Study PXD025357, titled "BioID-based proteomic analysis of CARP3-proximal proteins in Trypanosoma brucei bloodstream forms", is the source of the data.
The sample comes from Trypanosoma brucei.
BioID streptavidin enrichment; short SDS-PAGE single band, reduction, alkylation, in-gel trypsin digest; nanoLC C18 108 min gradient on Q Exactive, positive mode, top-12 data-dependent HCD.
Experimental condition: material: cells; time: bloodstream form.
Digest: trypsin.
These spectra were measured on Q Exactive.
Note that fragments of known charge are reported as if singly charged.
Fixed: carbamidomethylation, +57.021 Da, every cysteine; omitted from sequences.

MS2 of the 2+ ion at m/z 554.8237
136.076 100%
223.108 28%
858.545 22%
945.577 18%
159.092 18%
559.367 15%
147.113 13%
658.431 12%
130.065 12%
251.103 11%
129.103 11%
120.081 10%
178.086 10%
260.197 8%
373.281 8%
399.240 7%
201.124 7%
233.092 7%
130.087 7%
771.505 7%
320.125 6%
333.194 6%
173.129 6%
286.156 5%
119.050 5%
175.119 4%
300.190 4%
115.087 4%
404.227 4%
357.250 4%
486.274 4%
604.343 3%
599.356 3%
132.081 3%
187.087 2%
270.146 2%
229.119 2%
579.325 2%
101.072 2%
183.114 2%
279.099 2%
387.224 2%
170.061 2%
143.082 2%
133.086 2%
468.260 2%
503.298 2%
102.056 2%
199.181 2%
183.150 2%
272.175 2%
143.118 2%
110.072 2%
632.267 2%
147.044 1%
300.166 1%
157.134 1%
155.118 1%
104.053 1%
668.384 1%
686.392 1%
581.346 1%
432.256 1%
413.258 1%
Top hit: YSSLVWLLK - secure, 99%
PTMs: none; Chemical formula: C55H85N11O13; Theoretical neutral mass: 1107.6328 Da; Precursor error: +0.0 ppm; Share of listed intensity explained: 69%; Backbone bonds with an ion: 6 of 8; Protein: AMP deaminase (Tb09.211.1320, Q38E23); Organism: Trypanosoma brucei
Annotated peaks: y1 +K = 147.113; y2 +L = 260.197; y3 +L = 373.281; y5 +VW = 658.431; y7 +SL = 858.545; y8 +S = 945.577; b2 +YS = 251.103; y1-H2O = 129.103; y1-NH3 = 130.087; b2-H2O = 233.092; b3-H2O = 320.125; a2 = 223.108; internal-SL-CO = 173.129; internal-SL-H2O = 183.114; internal-SL = 201.124; internal-VW = 286.156; internal-SLV = 300.190; internal-SSLV = 387.224; internal-LVW = 399.240; internal-WLL = 413.258; internal-SLVW = 486.274; Imm-Y = 136.076; Imm-W = 159.092